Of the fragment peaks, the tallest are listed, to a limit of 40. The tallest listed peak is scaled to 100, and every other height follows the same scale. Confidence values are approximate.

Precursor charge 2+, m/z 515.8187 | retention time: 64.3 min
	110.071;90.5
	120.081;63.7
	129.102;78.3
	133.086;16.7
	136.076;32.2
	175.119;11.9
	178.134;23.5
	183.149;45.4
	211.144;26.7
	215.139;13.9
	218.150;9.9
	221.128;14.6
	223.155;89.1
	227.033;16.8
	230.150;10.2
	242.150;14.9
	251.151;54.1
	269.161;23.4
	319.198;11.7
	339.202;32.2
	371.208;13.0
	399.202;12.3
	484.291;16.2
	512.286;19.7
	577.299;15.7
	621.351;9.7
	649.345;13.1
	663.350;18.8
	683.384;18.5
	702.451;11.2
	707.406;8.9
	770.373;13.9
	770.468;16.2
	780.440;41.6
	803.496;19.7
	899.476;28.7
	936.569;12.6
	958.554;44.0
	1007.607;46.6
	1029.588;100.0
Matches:
- LPIQIFTKA 90%
Mods: none
Formula: C50H83N11O12
Monoisotopic mass: 1029.6223 Da
Precursor error: +0.6 ppm
Share of listed intensity explained: 14%
Species: Homo sapiens
Marked peaks:
120.081 Imm-F
183.149 a2
211.144 b2
218.150 y2
319.198 y3
707.406 y6

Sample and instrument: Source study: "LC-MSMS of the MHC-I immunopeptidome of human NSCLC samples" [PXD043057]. The sample material stems from Homo sapiens. Experimental condition: material: lung tumor tissue; clinical group: non-small cell lung carcinoma; extract: MHC class I immunoprecipitation (W6/32), eluted peptides. The spectra come from peptides that were not subjected to protease digestion. The data come from orbitrap.